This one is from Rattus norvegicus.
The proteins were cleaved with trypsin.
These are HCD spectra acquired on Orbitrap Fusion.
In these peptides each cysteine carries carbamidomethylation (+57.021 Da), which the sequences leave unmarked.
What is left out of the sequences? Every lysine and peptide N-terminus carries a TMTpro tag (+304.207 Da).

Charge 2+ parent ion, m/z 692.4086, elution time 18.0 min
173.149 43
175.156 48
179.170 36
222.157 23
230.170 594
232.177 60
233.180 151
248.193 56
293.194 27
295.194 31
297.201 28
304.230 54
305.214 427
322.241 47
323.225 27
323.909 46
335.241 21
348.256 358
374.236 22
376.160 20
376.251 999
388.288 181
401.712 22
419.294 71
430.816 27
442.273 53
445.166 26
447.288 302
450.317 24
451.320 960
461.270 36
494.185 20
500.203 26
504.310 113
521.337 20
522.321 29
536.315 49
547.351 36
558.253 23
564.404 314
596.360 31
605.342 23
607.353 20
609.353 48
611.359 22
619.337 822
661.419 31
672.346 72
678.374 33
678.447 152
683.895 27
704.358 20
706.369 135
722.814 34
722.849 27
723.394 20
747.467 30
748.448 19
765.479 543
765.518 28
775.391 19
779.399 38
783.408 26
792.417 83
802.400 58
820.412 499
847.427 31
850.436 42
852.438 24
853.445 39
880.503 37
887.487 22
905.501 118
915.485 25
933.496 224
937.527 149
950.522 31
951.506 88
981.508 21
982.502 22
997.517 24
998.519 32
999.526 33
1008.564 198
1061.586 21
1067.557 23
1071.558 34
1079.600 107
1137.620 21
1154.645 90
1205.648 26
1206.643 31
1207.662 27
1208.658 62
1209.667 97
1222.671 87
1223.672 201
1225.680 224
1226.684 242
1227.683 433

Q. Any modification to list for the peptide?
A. None to report.

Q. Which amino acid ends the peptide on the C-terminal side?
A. The residue is lysine (K).

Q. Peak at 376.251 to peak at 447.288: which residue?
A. A gap of 71.037 fits alanine (A), residue mass 71.037.

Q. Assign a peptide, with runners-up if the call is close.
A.
1. AAGDSNLK (very strong)

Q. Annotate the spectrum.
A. 305.214 [tag ion], 348.256 [a1], 374.236 [y4-H2O^2], 376.251 [b1], 419.294 [a2], 447.288 [b2], 451.320 [y1], 504.310 [b3], 564.404 [y2], 619.337 [b4], 661.419 [y3-NH3], 678.374 [a5], 678.447 [y3], 683.895 [parent-NH3^2], 706.369 [b5], 747.467 [y4-H2O], 748.448 [y4-NH3], 765.479 [y4], 792.417 [a6], 802.400 [b6-H2O], 820.412 [b6], 880.503 [y5], 905.501 [a7], 915.485 [b7-H2O], 933.496 [b7], 937.527 [y6], 1008.564 [y7]

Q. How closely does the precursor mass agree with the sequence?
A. Theoretical m/z = 692.4080, thus error = +0.8 ppm.

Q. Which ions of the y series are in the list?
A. y1, y2, y3, y4, y5, y6 and y7.

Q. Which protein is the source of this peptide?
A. Aldehyde dehydrogenase X, mitochondrial (Aldh1b1, Q66HF8), residues 275 to 282.